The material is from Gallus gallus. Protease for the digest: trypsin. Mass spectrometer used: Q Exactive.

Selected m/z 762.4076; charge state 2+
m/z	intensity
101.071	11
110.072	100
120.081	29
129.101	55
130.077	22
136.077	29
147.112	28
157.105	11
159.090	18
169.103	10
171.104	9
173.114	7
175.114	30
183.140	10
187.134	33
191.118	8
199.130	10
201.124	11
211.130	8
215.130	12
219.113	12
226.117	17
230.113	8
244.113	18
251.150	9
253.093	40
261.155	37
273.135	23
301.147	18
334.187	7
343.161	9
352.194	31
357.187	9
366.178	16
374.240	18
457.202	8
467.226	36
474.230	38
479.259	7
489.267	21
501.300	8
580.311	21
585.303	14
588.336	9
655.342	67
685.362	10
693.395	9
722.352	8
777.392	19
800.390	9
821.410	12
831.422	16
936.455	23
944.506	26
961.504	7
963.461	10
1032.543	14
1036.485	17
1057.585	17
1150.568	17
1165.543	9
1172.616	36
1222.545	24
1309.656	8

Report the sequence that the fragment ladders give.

The precursor at m/z 762.4076, charge 2+, has a neutral mass of 1522.801 Da.

y series, read from the C-terminus, beginning at water plus a proton (19.018):
y1 147.112: +128.094 = K
y2 261.155: +114.043 = N
y3 374.240: +113.085 = L/I
y4 489.267: +115.027 = D
y5 588.336: +99.069 = V
y7 831.422: +243.086 = a gap consistent with D + Q, or E + N, or G + W
y8 944.506: +113.084 = L/I
y9 1057.585: +113.079 = L/I
y10 1172.616: +115.031 = D
Final y -> MH+: 351.19 = a gap (residues unknown)

b ions, from the N-terminus, starting at a proton (1.007):
b(n) 352.194: +351.187 = a gap (residues unknown)
b(n) 467.226: +115.032 = D
b(n) 580.311: +113.085 = L/I
b(n) 693.395: +113.084 = L/I
b(n) 1150.568: +457.173 = a gap (residues unknown)
Going from the last b ion to the whole peptide (MH+ minus water): 355.23 = a gap (residues unknown)

These steps get as far as [351.187 Da]DLL[243.086 Da]VDLNK, leaving the gaps open. Mass does not tell L from I, so L stands for either.

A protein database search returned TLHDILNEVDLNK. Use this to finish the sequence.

TLH weighs 351.191, for the gap of 351.187.
NE weighs 243.086, for the gap of 243.086.
Its calculated mass is 1522.799 Da, and the precursor gives 1522.801.

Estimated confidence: 99%
Labelled peaks: 110.07 imm. H, 129.10 y1-H2O, 147.11 y1, 251.15 internal LH, 253.09 internal HD, 261.16 y2, 334.19 b3-H2O, 343.16 internal NEV, 352.19 b3, 366.18 internal LHD, 374.24 y3, 467.23 b4, 479.26 internal LHDI, 489.27 y4, 580.31 b5, 588.34 y5, 655.34 y11++, 693.40 b6, 831.42 y7, 944.51 y8, 1057.59 y9, 1150.57 b10, 1172.62 y10